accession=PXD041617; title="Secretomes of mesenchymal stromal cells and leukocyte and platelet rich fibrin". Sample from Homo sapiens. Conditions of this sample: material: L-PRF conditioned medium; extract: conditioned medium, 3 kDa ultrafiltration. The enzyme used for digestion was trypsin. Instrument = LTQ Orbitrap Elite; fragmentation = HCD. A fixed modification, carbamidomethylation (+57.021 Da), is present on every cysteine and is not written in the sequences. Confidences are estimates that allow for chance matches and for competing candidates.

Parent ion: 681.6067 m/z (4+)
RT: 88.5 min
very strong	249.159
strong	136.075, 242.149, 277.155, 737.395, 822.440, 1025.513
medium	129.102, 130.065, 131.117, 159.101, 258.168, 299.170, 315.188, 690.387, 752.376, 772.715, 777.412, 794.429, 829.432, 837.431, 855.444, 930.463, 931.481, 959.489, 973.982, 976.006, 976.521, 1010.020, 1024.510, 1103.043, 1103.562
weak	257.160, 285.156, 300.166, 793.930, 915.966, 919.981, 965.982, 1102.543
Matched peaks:
* 690.387 = y6+
* 737.395 = y13++
* 793.930 = y14++ +L
* 822.440 = y15++ +G
* 931.481 = y16++ +W(diox)
* 1025.513 = y18++ +TS
* 1103.562 = y20++ +GV
* 277.155 = b2+ +YI
* 257.160 = y2-NH3+
* 965.982 = y17-H2O++
* 249.159 = a2+
* 242.149 = int. LQ
* 285.156 = int. QGV
* 299.170 = int. LQG
* 136.075 = imm. Y
* 794.429 = y14++ M+1
Candidate peptides:
1. YILQGVTSW(diox)GLGCARPNKPGVYVR (uncertain)